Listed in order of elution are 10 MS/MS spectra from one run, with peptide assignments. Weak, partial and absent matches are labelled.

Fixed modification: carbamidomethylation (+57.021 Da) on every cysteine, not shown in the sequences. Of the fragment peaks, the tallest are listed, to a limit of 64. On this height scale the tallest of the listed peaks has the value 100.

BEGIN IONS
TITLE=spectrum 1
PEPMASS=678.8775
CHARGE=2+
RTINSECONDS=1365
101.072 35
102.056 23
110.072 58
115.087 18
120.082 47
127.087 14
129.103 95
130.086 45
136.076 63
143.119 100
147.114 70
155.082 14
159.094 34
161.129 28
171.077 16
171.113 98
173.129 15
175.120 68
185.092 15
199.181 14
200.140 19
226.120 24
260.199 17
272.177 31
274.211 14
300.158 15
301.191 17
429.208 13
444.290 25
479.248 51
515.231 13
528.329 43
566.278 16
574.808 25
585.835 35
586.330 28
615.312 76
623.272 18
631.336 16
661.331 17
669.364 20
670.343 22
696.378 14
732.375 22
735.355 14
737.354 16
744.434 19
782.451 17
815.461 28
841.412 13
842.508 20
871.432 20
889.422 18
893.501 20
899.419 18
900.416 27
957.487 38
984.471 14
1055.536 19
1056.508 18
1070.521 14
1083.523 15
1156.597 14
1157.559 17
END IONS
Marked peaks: 147.11 y1, 631.34 y5, 744.43 y6, 815.46 y7, 171.11 b2, 300.16 b3, 129.10 y1-H2O, 130.09 y1-NH3, 143.12 a2, 101.07 immonium Q, 102.06 immonium E
Leading candidate: VAEELALEQAK[Formyl]K
ID confidence: 90%
Mass error: +8.0 ppm; Observed mass: 1355.740 Da

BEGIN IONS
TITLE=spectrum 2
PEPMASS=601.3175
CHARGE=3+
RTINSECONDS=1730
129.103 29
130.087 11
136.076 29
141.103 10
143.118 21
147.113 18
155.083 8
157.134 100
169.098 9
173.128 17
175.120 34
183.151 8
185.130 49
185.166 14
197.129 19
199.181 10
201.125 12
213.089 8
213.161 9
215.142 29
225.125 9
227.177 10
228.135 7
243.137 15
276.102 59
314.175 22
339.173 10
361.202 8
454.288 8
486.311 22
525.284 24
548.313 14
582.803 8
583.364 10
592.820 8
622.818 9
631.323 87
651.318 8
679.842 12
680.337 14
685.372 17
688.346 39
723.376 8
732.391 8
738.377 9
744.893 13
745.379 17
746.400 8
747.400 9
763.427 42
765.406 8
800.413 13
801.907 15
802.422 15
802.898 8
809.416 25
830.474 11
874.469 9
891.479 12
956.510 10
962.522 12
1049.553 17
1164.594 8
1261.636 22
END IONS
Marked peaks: 175.12 y1, 361.20 y2, 763.43 y5, 891.48 y6, 962.52 y7, 1049.55 y8, 525.28 y8^2, 1164.59 y9, 582.80 y9^2, 1261.64 y10, 631.32 y10^2, 688.35 y11^2, 744.89 y12^2, 809.42 y13^2, 185.13 b2, 314.18 b3, 746.40 y5-NH3, 874.47 y6-NH3, 622.82 y10-NH3^2, 679.84 y11-NH3^2, 800.41 y13-H2O^2, 157.13 a2, 213.09 int(PD), 215.14 int(IE-CO), 225.13 int(IE-H2O), 228.14 int(IN), 243.14 int(IE), 136.08 immonium Y
Leading candidate: AIEINPDSAQPYK[Methyl]WR
ID confidence: 85%
Mass error: +8.2 ppm; Observed mass: 1800.931 Da

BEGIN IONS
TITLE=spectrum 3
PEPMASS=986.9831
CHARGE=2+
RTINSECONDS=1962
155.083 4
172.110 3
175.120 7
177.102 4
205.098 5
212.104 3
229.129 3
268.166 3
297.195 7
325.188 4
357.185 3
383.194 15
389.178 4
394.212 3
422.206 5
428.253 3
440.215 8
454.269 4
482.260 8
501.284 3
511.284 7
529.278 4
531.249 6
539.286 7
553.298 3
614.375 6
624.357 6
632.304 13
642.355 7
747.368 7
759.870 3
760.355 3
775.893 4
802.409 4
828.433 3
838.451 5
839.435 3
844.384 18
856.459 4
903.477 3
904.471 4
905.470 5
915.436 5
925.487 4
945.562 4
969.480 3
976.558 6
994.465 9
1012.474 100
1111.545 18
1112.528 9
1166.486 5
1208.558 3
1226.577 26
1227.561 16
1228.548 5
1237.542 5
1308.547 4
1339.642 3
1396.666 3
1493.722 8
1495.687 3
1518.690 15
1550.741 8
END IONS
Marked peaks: -
Leading candidate: no confident match
Observed mass: 1971.952 Da

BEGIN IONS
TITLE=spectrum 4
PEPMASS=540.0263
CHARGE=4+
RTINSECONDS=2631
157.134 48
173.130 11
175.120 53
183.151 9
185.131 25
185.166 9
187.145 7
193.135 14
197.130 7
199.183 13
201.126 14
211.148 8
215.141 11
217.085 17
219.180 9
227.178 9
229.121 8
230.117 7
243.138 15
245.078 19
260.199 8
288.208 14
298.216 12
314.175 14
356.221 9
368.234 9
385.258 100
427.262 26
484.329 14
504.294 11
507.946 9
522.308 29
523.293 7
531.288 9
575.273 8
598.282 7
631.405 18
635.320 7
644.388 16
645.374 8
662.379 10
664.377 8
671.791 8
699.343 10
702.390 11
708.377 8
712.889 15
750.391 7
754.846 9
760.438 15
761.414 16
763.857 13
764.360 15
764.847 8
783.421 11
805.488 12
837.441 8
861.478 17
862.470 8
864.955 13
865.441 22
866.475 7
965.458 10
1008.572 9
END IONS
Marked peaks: -
Leading candidate: none found
Observed mass: 2156.076 Da

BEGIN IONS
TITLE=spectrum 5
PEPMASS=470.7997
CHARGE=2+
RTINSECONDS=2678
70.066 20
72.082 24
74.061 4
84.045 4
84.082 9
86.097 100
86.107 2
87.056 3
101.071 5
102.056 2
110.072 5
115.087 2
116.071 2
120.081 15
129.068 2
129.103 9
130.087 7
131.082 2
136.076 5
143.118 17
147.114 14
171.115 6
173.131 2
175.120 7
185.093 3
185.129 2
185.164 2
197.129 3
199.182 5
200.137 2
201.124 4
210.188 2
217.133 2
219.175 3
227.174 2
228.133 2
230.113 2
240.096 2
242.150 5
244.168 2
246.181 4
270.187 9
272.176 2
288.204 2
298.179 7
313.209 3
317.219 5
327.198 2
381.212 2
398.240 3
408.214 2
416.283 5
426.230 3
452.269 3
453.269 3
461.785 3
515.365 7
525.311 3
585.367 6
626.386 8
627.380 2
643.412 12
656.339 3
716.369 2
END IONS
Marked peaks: 147.11 y1, 246.18 y2, 317.22 y3, 416.28 y4, 515.37 y5, 643.41 y6, 185.09 b2, 298.18 b3, 426.23 b4, 525.31 b5, 129.10 y1-H2O, 130.09 y1-NH3, 200.14 y4-NH3^2, 626.39 y6-NH3, 270.19 a3, 398.24 a4, 461.79 prec-H2O^2, 143.12 int(GL-CO), 171.12 int(GL), 228.13 int(QV), 242.15 int(LQ), 72.08 immonium V, 84.05 immonium Q-NH3, 84.08 immonium K-NH3, 86.10 immonium L/I, 101.07 immonium Q
Leading candidate: [Formyl]-VGLQVVAVK
ID confidence: 90%
Mass error: +10.1 ppm; Observed mass: 939.585 Da

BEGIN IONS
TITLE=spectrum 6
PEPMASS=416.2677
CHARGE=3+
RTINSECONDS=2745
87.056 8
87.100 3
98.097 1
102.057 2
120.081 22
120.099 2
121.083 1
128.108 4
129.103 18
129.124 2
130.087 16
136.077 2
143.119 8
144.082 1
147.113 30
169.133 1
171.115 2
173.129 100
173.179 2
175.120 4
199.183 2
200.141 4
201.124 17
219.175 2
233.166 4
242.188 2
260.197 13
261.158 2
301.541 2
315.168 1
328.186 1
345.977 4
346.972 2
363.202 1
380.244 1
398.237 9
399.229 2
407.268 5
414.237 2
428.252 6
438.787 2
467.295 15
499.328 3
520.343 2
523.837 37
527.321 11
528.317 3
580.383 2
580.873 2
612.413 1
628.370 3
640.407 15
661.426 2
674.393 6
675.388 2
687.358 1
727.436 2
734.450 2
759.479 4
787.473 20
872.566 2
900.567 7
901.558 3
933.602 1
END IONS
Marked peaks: 147.11 y1, 260.20 y2, 407.27 y3, 734.45 y6, 438.79 y7^2, 467.30 y8^2, 523.84 y9^2, 580.38 y10^2, 201.12 b2, 628.37 b6, 727.44 b7, 129.10 y1-H2O, 130.09 y1-NH3, 242.19 y2-H2O, 173.13 a2, 143.12 int(LG-CO), 171.12 int(LG), 200.14 int(GK[Methyl]), 315.17 int(GK[Methyl]D), 328.19 int(DVL), 414.24 int(GK[Methyl]DV), 428.25 int(LGK[Methyl]D), 120.08 immonium F, 121.08 immonium F isotope
Leading candidate: SLLGK[Methyl]DVLFLK
ID confidence: 85%
Not ruled out: SLLGKD[Methyl]VLFLK, 5%
Too few site-determining ions to place the modification firmly.
Mass error: +9.3 ppm; Observed mass: 1245.781 Da

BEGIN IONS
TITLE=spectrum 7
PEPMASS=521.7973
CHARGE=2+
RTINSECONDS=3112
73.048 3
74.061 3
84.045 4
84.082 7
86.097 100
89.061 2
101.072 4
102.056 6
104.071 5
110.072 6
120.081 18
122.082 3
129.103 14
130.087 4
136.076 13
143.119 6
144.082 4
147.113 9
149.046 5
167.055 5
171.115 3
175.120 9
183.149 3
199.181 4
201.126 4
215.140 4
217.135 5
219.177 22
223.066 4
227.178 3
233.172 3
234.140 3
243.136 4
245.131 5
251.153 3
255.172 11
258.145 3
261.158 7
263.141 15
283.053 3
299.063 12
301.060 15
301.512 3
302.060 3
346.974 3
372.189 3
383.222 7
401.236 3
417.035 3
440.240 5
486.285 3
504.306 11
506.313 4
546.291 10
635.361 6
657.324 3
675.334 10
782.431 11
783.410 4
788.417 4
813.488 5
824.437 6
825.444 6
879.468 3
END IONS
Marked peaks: 147.11 y1, 261.16 y2, 546.29 y5, 675.33 y6, 788.42 y7, 255.17 b2, 782.43 b7, 129.10 y1-H2O, 130.09 y1-NH3, 372.19 y3-H2O, 657.32 y6-H2O, 227.18 a2, 84.05 immonium E-H2O, 84.08 immonium K-NH3, 86.10 immonium L/I, 102.06 immonium E
Leading candidate: [Formyl]-LLLEGVENK
ID confidence: 85%
Mass error: +9.0 ppm; Observed mass: 1041.580 Da

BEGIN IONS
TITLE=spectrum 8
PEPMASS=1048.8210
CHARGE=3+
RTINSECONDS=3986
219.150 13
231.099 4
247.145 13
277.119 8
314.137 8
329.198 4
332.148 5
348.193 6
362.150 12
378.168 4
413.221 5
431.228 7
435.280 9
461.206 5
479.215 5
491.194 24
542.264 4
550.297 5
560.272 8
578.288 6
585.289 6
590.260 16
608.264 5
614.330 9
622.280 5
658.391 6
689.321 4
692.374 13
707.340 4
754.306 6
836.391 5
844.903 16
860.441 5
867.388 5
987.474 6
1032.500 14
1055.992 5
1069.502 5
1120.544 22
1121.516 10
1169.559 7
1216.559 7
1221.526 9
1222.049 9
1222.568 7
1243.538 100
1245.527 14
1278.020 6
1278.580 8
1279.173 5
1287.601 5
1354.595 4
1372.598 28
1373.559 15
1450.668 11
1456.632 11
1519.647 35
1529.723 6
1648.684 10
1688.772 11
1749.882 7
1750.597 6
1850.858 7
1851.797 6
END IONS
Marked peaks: 658.39 y5, 860.44 y7, 1032.50 y9, 1169.56 y10, 585.29 y10^2, 1688.77 y15, 844.90 y15^2, 987.47 y18^2, 1055.99 y19^2, 1221.53 y22^2, 362.15 b2, 491.19 b3, 590.26 b4, 1456.63 b12, 836.39 y15-NH3^2, 314.14 int(DPT)
Leading candidate: [Formyl]-FWEVISDEHGIDPTGTYHGDSDLQLER
ID confidence: 35%
Observed mass: 3143.441 Da

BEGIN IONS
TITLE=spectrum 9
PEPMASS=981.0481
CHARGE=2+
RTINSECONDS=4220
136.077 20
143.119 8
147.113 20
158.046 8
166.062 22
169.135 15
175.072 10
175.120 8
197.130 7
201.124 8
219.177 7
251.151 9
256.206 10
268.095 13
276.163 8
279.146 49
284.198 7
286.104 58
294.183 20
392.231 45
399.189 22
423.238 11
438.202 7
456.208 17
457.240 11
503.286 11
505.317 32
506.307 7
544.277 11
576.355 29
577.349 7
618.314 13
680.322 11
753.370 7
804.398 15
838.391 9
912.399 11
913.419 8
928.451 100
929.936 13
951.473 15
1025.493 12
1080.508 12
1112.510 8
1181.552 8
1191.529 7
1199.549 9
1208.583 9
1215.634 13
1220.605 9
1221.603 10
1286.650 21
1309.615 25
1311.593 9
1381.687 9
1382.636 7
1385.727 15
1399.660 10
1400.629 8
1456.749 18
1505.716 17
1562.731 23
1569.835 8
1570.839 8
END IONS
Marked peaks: 147.11 y1, 1215.63 y10, 1286.65 y11, 1385.73 y12, 1456.75 y13, 1569.84 y14, 166.06 b1, 279.15 b2, 392.23 b3, 505.32 b4, 576.36 b5, 544.28 b10-NH3^2, 251.15 a2, 284.20 int(LAV), 1570.84 y14 isotope
Leading candidate: [Formyl]-HILLAVANDEELNQLLK
ID confidence: 90%
Mass error: +9.5 ppm; Observed mass: 1960.082 Da

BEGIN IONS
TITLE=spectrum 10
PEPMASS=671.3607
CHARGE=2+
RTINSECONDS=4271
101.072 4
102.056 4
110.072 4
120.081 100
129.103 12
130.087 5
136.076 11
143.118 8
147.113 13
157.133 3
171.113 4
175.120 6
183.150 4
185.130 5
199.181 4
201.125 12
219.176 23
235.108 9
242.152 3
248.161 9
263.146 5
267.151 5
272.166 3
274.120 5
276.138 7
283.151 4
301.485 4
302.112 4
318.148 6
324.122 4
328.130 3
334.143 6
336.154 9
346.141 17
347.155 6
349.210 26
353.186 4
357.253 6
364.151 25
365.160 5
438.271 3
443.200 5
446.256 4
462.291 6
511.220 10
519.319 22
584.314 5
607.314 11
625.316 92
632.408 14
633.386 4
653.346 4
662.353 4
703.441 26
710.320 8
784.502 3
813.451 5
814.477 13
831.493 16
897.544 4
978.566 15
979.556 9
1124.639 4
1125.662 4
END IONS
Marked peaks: 147.11 y1, 248.16 y2, 349.21 y3, 462.29 y4, 519.32 y5, 632.41 y6, 703.44 y7, 831.49 y8, 978.57 y9, 364.15 b3, 511.22 b4, 710.32 b6, 129.10 y1-H2O, 130.09 y1-NH3, 814.48 y8-NH3, 346.14 b3-H2O, 102.06 a1, 336.15 a3, 662.35 prec-H2O^2, 143.12 int(LG-CO), 157.13 int(AL-CO), 171.11 int(LG), 185.13 int(AL), 235.11 int(SF), 242.15 int(ALG), 276.14 int(FQ), 101.07 immonium Q, 120.08 immonium F
Leading candidate: [Formyl]-TSFFQALGITTK
ID confidence: 90%
Mass error: +6.9 ppm; Observed mass: 1340.707 Da

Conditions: Biological source: Homo sapiens. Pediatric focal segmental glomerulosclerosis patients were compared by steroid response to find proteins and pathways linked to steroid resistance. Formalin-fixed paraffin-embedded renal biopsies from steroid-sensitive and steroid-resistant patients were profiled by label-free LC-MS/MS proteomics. Recorded for this sample: material: kidney biopsy, formalin-fixed paraffin-embedded; clinical group: focal segmental glomerulosclerosis (children). Protease for the digest: trypsin. Fragmentation by HCD; spectra measured on Q Exactive HF.